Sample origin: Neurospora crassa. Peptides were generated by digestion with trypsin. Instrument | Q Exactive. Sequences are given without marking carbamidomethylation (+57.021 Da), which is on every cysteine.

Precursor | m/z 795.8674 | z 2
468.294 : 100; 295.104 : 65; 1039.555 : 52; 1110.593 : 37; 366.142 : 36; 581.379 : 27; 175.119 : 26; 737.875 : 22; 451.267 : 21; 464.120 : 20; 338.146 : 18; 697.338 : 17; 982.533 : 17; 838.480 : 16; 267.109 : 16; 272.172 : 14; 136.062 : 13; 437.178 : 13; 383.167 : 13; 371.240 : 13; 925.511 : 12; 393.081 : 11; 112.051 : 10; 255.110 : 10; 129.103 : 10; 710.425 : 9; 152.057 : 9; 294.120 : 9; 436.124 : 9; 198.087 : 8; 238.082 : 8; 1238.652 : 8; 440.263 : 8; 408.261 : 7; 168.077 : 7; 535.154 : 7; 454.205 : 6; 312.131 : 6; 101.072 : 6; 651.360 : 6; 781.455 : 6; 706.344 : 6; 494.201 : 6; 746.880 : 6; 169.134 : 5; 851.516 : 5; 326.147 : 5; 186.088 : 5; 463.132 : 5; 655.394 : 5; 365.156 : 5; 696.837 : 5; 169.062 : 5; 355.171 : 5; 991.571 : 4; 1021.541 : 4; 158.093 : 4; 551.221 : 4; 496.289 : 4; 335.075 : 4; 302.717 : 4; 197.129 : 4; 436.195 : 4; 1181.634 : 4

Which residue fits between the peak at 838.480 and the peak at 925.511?
For a gap of 87.031, the match is serine (S), with residue mass 87.032.

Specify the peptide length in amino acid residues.
The peptide is 17 residues long.

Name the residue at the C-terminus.
R, that is, arginine.

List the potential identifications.
* QGS(+79.97)GAAGGSGAELPPVR: 0.99

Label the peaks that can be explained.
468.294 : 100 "y4"; 295.104 : 65 "?"; 1039.555 : 52 "y11"; 1110.593 : 37 "y12"; 366.142 : 36 "?"; 581.379 : 27 "y5"; 175.119 : 26 "y1"; 737.875 : 22 "?"; 451.267 : 21 "y4-NH3"; 464.120 : 20 "b5-NH3"; 338.146 : 18 "?"; 697.338 : 17 "?"; 982.533 : 17 "y10"; 838.480 : 16 "y8"; 267.109 : 16 "?"; 272.172 : 14 "?"; 136.062 : 13 "?"; 437.178 : 13 "?"; 383.167 : 13 "b5-H3PO4"; 371.240 : 13 "y3"; 925.511 : 12 "y9"; 393.081 : 11 "b4-NH3"; 112.051 : 10 "?"; 255.110 : 10 "b3-H3PO4"; 129.103 : 10 "?"; 710.425 : 9 "y6"; 152.057 : 9 "?"; 294.120 : 9 "?"; 436.124 : 9 "?"; 198.087 : 8 "?"; 238.082 : 8 "?"; 1238.652 : 8 "y14"; 440.263 : 8 "?"; 408.261 : 7 "?"; 168.077 : 7 "b2-H2O"; 535.154 : 7 "b6-NH3"; 454.205 : 6 "b6-H3PO4"; 312.131 : 6 "b4-H3PO4"; 101.072 : 6 "a1"; 651.360 : 6 "?"; 781.455 : 6 "y7"; 706.344 : 6 "?"; 494.201 : 6 "?"; 746.880 : 6 "prec-H3PO4^2+"; 169.134 : 5 "PV-CO internal"; 851.516 : 5 "?"; 326.147 : 5 "?"; 186.088 : 5 "b2"; 463.132 : 5 "b5-H2O"; 655.394 : 5 "?"; 365.156 : 5 "?"; 696.837 : 5 "?"; 169.062 : 5 "b2-NH3"; 355.171 : 5 "?"; 991.571 : 4 "?"; 1021.541 : 4 "y11-H2O"; 158.093 : 4 "a2"; 551.221 : 4 "?"; 496.289 : 4 "?"; 335.075 : 4 "b3-H2O"; 302.717 : 4 "?"; 197.129 : 4 "PV internal"; 436.195 : 4 "?"; 1181.634 : 4 "y13"

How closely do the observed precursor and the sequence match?
That is an error of +0.2 ppm, since the calculated m/z is 795.8672.